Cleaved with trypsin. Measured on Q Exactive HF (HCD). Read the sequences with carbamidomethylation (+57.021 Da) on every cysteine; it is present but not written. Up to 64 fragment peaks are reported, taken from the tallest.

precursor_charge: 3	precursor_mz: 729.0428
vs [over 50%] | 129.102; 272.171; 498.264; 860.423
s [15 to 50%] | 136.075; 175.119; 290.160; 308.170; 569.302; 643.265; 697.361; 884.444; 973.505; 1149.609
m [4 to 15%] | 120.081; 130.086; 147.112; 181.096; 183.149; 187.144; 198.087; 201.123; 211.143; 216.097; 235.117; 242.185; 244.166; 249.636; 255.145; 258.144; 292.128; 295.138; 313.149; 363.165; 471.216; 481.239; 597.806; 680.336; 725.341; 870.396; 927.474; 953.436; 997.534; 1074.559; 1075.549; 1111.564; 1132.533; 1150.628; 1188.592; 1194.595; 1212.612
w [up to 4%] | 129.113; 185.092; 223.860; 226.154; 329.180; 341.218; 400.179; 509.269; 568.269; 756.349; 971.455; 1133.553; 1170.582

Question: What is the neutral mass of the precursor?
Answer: The expression (m/z − 1.00728) × 3 evaluates to 2184.107 Da.

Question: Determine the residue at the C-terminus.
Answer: R (arginine).

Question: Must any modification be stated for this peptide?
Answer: Negative.

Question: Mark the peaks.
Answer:
129.113 → immonium R
136.075 → immonium Y
175.119 → y1+
185.092 → int. PS
198.087 → int. SQ-H2O
216.097 → int. SQ
226.154 → int. KP
242.185 → b2+
249.636 → y4++
255.145 → y2-NH3+
272.171 → y2+
292.128 → int. YQ
295.138 → int. PSQ-H2O
313.149 → int. PSQ
329.180 → int. INT
363.165 → int. YQA
400.179 → int. PSQS
471.216 → int. PSQSA
481.239 → y4-NH3+
498.264 → y4+
569.302 → y5+
597.806 → b12-H2O++
680.336 → y6-NH3+
697.361 → y6+
860.423 → y7+
884.444 → b9+
973.505 → y8+
997.534 → b10+
1074.559 → y9+
1111.564 → b11+
1170.582 → y10-H2O+
1188.592 → y10+
1194.595 → b12-H2O+
1212.612 → b12+

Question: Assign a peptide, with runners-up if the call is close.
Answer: IKPSQSAGDINTIYQAPEPR (99%)